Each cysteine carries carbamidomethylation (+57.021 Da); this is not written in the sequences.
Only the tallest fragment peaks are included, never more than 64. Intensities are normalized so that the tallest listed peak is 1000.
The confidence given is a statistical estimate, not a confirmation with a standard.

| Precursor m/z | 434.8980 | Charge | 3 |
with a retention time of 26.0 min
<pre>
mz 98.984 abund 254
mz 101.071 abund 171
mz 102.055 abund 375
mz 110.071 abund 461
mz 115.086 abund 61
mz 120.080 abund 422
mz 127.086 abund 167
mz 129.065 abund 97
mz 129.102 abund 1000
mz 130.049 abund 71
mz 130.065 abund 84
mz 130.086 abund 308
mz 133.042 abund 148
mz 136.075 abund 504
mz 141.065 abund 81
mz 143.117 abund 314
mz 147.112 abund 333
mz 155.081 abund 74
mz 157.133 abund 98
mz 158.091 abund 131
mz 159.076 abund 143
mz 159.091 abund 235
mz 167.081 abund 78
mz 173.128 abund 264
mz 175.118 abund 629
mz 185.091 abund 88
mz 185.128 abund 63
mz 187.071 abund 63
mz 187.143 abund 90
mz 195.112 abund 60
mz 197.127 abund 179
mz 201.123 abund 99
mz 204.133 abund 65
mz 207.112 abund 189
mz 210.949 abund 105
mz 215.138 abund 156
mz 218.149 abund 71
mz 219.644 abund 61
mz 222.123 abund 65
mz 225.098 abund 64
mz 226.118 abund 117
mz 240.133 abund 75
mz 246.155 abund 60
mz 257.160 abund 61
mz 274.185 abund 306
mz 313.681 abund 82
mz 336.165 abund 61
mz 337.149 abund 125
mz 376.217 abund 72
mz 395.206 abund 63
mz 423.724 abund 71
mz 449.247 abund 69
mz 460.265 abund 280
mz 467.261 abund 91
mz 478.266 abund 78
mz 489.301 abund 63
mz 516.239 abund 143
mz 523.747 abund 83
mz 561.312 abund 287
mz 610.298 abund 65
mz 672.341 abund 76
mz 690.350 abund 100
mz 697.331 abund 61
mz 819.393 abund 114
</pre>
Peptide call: QNKIEETWVR (confidence 0.99)
PTMs: none
Calculated monoisotopic mass: 1301.6728 Da
Mass error: -0.5 ppm
Explained intensity: 30%
Bond coverage: 6 of 9
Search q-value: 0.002
From protein: Uncharacterized protein (PTTT1_LOCUS19351, A0A8J9X3B8)
Protein positions: 99-108
Precursor neutral mass: 1301.672 Da
Assigned peaks: 101.071 a1, 102.055 imm E, 158.091 y1-NH3, 159.091 imm W, 175.118 y1, 222.123 y3-NH3++, 225.098 b2-H2O, 257.160 y2-NH3, 274.185 y2, 460.265 y3, 467.261 b4-NH3, 516.239 ETWV internal, 561.312 y4, 672.341 y5-H2O, 690.350 y5, 819.393 y6

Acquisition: The sample material stems from Phaeodactylum tricornutum. Sample conditions: material: cells. Protease for the digest: trypsin. Recorded on Q Exactive Plus.